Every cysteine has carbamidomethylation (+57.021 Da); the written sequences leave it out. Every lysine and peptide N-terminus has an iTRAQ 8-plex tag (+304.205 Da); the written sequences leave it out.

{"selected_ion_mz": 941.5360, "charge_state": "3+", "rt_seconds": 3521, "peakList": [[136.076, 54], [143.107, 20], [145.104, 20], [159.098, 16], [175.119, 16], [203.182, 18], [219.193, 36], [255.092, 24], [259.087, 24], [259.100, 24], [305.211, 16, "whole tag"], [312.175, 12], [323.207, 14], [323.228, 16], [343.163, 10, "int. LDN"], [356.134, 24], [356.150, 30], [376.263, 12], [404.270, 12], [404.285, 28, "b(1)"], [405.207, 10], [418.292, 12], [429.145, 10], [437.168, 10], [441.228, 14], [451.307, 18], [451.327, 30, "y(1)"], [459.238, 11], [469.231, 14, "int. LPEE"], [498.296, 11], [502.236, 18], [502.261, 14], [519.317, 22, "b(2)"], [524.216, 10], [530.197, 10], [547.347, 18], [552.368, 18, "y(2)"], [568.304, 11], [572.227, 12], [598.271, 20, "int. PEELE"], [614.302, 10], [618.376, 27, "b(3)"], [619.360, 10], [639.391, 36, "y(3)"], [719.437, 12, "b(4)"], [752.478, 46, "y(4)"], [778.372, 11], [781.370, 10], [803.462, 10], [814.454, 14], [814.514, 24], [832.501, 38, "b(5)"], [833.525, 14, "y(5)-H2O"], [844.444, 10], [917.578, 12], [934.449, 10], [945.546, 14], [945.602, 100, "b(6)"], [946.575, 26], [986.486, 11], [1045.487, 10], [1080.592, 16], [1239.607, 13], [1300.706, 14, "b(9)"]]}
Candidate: VDVTLLPEELESLDNVLSTK
Assignment confidence: 0.99
Close rivals: nothing close
Elemental formula: C111[13C]14H212N28[15N]2O42
Matched intensity: 37%
Order taken from the database: P7-E9, L10-V16

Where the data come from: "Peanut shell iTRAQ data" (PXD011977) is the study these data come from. Species sampled: Arachis hypogaea. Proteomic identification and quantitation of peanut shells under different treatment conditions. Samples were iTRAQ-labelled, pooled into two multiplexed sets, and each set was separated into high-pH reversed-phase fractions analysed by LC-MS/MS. Sample details: run type: fraction series; material: shell; extract: high-pH reversed-phase peptide fraction; itraq channels: mixed treatment conditions. The protease here was trypsin. Tandem mass spectra were obtained on TripleTOF 5600.